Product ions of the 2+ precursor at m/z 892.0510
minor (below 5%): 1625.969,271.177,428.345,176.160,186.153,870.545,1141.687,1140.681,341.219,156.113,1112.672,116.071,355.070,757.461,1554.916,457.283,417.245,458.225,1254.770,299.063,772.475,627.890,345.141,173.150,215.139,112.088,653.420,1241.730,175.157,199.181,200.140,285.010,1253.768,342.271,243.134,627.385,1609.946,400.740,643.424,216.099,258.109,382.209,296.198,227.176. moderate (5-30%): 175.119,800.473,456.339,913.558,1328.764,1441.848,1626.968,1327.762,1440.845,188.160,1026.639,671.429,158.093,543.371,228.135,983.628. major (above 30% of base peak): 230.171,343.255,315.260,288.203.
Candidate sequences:
* (tmt)-IISQEILNLIELR - very high
Calculated mass: 1782.0818 Da; Mass error: +3.2 ppm; Protein: Interferon-inducible GTPase 1 (Iigp1, Q9QZ85); Species: Mus musculus; Neutral mass: 1782.087 Da; Residues whose order the peaks leave open: none
Fragment annotation: imm(R-NH3) at 112.088 | y1-NH3+ at 158.093 | y1+ at 175.119 | internal IL-CO at 199.181 | internal LN-CO at 200.140 | internal EI-CO at 215.139 | internal SQ at 216.099 | internal IL at 227.176 | internal LN at 228.135 | cleaved tag at 230.171 | internal EI at 243.134 | internal QE at 258.109 | y2-NH3+ at 271.177 | y2+ at 288.203 | a1+ at 315.260 | internal ILN at 341.219 | b1+ at 343.255 | internal SQE at 345.141 | y3+ at 417.245 | a2+ at 428.345 | b2+ at 456.339 | internal ISQE at 458.225 | b3+ at 543.371 | b4-H2O+ at 653.420 | b4+ at 671.429 | y6+ at 757.461 | a5+ at 772.475 | b5+ at 800.473 | y7+ at 870.545 | b6+ at 913.558 | y8+ at 983.628 | b7+ at 1026.639 | y9+ at 1112.672 | b8+ at 1140.681 | b8+ iso1 at 1141.687 | b9+ at 1253.768 | b9+ iso1 at 1254.770 | y11+ at 1327.762 | y11+ iso1 at 1328.764 | y12+ at 1440.845 | y12+ iso1 at 1441.848

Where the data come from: This one is from Mus musculus. Digestion enzyme: trypsin. The measurements used Q Exactive as the mass spectrometer and HCD for fragmentation.